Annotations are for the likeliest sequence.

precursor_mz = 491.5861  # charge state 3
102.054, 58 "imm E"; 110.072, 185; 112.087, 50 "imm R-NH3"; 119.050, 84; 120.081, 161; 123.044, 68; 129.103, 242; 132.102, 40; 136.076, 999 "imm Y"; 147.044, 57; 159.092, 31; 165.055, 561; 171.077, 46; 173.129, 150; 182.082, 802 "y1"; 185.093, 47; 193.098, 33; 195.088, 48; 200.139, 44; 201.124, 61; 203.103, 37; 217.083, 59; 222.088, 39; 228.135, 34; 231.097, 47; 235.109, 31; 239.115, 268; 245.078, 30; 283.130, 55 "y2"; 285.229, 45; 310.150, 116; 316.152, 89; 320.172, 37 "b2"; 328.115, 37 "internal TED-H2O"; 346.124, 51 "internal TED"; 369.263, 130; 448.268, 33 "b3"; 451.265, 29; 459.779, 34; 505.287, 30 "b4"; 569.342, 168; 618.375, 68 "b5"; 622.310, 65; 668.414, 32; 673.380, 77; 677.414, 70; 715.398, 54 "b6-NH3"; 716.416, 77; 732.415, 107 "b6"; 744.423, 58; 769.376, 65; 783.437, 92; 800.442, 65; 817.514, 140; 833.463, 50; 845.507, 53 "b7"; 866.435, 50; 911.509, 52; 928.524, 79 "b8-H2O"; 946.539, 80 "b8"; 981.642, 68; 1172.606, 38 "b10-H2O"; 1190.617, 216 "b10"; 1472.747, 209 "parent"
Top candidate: RYKGLNLTEDTY
Confidence in the match: 0.99
Could also be: none found
PTMs: none
Formula: C65H101N17O22
Error: +3.9 ppm
Neutral mass: 1471.736 Da

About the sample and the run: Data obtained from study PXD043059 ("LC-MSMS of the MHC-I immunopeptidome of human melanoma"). The biological source of the sample is Homo sapiens. Conditions of this sample: extract: MHC class I immunoprecipitated peptides. Protease treatment was omitted before the peptides were measured. Acquisition was done on orbitrap.